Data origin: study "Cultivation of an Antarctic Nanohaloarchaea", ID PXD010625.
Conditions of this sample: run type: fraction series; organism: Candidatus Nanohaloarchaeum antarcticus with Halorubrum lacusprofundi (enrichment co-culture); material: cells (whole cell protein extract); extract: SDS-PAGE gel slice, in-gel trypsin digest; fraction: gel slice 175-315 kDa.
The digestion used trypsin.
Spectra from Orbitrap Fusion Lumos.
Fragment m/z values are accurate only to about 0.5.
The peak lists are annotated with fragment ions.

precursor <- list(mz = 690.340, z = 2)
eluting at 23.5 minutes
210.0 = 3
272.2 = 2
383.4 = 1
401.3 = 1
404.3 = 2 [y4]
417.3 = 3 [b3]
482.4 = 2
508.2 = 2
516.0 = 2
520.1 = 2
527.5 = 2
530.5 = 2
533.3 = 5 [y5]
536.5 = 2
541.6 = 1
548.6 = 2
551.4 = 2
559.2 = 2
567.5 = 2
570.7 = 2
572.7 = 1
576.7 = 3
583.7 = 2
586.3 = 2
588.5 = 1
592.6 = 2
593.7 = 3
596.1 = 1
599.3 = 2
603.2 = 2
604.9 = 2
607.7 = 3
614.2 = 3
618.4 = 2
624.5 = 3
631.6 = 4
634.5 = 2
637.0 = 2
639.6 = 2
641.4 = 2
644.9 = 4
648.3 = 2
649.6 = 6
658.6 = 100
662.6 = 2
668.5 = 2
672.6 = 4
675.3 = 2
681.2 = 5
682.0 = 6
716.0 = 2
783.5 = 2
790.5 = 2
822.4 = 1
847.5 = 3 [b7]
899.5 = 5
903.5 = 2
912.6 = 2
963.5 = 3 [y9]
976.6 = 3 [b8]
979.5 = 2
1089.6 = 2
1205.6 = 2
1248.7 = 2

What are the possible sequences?
1) FIRPM[+15.9949]ADETGAR (confidence 98%)

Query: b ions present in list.
b3, b7 and b8.

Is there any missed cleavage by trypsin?
No missed cleavages.

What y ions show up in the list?
y4, y5 and y9.